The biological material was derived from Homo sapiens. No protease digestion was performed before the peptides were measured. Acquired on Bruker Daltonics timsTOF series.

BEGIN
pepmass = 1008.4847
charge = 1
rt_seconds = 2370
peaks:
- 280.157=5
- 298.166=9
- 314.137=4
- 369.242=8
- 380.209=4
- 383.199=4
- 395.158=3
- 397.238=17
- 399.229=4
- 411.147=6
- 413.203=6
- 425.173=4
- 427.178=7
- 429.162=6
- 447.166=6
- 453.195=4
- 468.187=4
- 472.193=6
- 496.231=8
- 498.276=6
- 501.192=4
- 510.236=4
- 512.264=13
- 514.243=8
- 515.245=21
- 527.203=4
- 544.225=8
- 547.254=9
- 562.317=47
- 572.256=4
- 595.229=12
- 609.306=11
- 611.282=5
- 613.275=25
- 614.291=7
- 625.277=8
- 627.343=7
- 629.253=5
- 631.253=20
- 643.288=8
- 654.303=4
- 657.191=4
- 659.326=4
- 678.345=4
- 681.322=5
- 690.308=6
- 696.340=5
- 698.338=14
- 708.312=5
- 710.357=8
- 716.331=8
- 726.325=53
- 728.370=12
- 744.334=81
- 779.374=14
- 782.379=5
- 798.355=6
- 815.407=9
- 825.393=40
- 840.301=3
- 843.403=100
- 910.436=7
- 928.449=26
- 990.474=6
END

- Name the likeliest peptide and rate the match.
  TETDPSLVF [confident, 99%]

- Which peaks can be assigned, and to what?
  562.32 y5; 447.17 b4; 544.23 b5; 631.25 b6; 744.33 b7; 843.40 b8; 659.33 y6-H2O; 429.16 b4-H2O; 726.33 b7-H2O; 825.39 b8-H2O; 716.33 a7; 815.41 a8; 990.47 p-H2O; 314.14 int. TDP; 397.24 int. PSLV; 413.20 int. DPSL